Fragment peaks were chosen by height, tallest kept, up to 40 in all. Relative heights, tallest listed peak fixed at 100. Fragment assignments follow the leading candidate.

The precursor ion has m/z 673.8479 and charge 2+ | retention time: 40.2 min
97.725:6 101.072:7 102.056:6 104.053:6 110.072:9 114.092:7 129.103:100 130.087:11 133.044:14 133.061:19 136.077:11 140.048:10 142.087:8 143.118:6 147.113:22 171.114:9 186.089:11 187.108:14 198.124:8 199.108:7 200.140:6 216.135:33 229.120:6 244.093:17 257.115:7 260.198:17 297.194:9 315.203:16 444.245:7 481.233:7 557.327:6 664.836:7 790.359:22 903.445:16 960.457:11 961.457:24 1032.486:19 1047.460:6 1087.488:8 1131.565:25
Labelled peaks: y1 (147.113), y2 (260.198), y7 (790.359), y8 (903.445), y9 (1032.486), y10 (1131.565), b2 (216.135), b3 (315.203), b4 (444.245), b5 (557.327), b10 (1087.488), y1-H2O (129.103), y1-NH3 (130.087), b2-H2O (198.124), b2-NH3 (199.108), b3-H2O (297.194), precursor-H2O^2 (664.836), internal IG-CO (143.118), internal IG (171.114), internal VE (229.120), imm. E (102.056)
Proposed peptide: SKVEIGEDNDIK
ID confidence: high
Other possibilities: n/a
Modified residues: none | Theoretical neutral mass: 1345.6725 Da | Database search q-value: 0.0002 | From protein: Heme-binding protein 1 (NEMVEDRAFT_v1g111050, A7SAG2) | Location: 66-77 | Taxon: Nematostella vectensis | Observed mass: 1345.681 Da

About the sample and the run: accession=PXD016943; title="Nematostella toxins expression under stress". Species: Nematostella vectensis. Sample conditions: material: whole polyps (3 females pooled); strain: North Carolina population; treatment: control (20 °C, normal conditions). Digestion protease: trypsin. The spectra come from Q Exactive, and fragmentation was by HCD.